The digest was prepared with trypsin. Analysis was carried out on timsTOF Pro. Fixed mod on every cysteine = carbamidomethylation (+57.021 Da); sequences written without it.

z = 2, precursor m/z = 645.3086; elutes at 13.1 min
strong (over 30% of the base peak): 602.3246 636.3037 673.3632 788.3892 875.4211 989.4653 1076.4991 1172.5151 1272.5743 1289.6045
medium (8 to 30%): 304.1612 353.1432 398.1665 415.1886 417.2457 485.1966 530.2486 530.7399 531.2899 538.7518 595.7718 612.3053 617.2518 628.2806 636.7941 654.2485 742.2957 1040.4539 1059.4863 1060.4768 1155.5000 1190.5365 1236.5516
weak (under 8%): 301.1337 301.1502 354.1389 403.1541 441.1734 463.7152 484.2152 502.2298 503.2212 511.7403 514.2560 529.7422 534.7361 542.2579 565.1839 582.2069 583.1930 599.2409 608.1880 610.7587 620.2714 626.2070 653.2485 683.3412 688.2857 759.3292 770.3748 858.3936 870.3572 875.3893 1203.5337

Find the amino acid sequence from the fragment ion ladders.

The neutral mass is 1288.603 Da for the 2+ precursor at m/z 645.3086.

Reading from the C-terminal end, the y series starts at water plus a proton (19.018):
y2 304.1612: +285.1434 = a gap that may be E + R, or V + W (this step gives no order)
y3 417.2457: +113.0845 = L/I
y4 531.2899: +114.0442 = N
y5 602.3246: +71.0347 = A
y6 673.3632: +71.0386 = A
y7 788.3892: +115.0260 = D
y8 875.4211: +87.0319 = S
y9 989.4653: +114.0442 = N
y10 1076.4991: +87.0338 = S
y11 1190.5365: +114.0374 = N
MH+ exceeds the last y ion by 99.07, corresponding to V

With a proton (1.007) as the starting point, the b ladder from the N-terminus reads:
b 301.1502: +300.1429 = a stretch that the mass alone does not identify
b 415.1886: +114.0384 = N
b 502.2298: +87.0412 = S
b 617.2518: +115.0220 = D
b 688.2857: +71.0339 = A
b 759.3292: +71.0435 = A

These singly charged ions give only part of the sequence: VNSNSDAANL[gap 285.1434]. Each L may be isoleucine.

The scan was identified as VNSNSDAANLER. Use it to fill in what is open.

Gap 285.1434 -> ER (285.144)
Its calculated mass is 1288.601 Da, and the precursor gives 1288.603.

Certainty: 0.99
Interpreted peaks: 301.1502 is b3+ | 304.1612 is y2+ | 398.1665 is b4-NH3+ | 403.1541 is int(NSNS) | 415.1886 is b4+ | 417.2457 is y3+ | 484.2152 is b5-H2O+ | 485.1966 is b5-NH3+ | 502.2298 is b5+ | 514.2560 is y4-NH3+ | 529.7422 is y10-H2O++ | 531.2899 is y4+ | 538.7518 is y10++ | 595.7718 is y11++ | 599.2409 is b6-H2O+ | 602.3246 is y5+ | 617.2518 is b6+ | 636.3037 is parent-H2O++ | 636.7941 is parent-NH3++ | 673.3632 is y6+ | 688.2857 is b7+ | 742.2957 is b8-NH3+ | 759.3292 is b8+ | 770.3748 is y7-H2O+ | 788.3892 is y7+ | 858.3936 is y8-NH3+ | 875.4211 is y8+ | 989.4653 is y9+ | 1076.4991 is y10+ | 1190.5365 is y11+ | 1289.6045 is parent+